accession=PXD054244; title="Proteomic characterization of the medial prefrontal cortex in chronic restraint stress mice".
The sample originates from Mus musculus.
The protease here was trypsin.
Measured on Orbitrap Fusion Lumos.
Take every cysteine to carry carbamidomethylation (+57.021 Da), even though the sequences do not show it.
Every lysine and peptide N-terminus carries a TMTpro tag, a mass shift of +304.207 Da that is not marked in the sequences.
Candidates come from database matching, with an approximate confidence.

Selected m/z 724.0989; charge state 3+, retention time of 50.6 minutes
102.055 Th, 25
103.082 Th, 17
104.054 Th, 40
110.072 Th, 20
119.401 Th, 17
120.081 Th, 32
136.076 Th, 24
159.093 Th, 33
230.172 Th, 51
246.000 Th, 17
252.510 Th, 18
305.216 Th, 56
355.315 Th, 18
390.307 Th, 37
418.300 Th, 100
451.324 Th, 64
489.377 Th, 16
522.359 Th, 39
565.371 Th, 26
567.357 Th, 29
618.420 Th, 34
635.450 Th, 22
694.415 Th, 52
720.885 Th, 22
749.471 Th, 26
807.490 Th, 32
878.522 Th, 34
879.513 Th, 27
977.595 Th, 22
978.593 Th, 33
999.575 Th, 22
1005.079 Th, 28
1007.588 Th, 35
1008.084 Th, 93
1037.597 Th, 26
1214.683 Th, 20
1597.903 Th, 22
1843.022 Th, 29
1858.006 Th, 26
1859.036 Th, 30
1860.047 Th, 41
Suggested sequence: IFELTELRDNLAK, high
Mods: only the fixed ones | Precursor mass error: +4.3 ppm | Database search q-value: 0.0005 | Measured neutral mass: 2169.275 Da | Order taken from the database: T5-E6, L7-N10
Peak annotations: b1 = 418.300 | y1 = 451.324 | intact tag = 305.216 | b3 = 694.415 | y2 = 522.359 | a1 = 390.307 | y3-NH3 = 618.420 | imm. F = 120.081 | b4 = 807.490 | y7++ = 567.357 | b2 = 565.371 | b6 = 1037.597 | imm. E = 102.055 | y3 = 635.450